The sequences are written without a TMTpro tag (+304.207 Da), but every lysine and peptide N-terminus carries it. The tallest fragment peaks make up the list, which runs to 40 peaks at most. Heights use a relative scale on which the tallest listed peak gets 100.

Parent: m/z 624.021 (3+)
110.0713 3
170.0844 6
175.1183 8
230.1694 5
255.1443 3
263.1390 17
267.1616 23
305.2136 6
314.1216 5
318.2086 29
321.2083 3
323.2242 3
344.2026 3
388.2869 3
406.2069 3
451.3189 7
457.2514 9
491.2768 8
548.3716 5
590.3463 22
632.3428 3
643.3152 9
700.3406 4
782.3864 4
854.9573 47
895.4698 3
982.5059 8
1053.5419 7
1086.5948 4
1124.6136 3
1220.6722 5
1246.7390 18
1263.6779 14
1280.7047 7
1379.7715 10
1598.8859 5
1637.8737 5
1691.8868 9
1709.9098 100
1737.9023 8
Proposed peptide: GEVPLASLRGEQGPR (0.90)
Modified residues: only the fixed ones
Molecular formula: C74[13C]7H137N23[15N]2O25
Backbone bonds with an ion: 6 of 14
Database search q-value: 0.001
Species: Mus musculus
Precursor neutral mass: 1869.041 Da
Peak assignments:
590.3463 → b3
1263.6779 → y12-17
1379.7715 → y13
643.3152 → y6
457.2514 → y4
491.2768 → b2
175.1183 → y1
982.5059 → y9-17
1280.7047 → y12
1053.5419 → y10-17
305.2136 → whole tag
1598.8859 → b13
782.3864 → y7-17
895.4698 → y8-17
255.1443 → y2-17
632.3428 → y12-17^2

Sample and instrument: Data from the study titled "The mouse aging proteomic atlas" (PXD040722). The specimen is from Mus musculus. The sample was digested using trypsin. The instrument in this experiment was Orbitrap Fusion Lumos.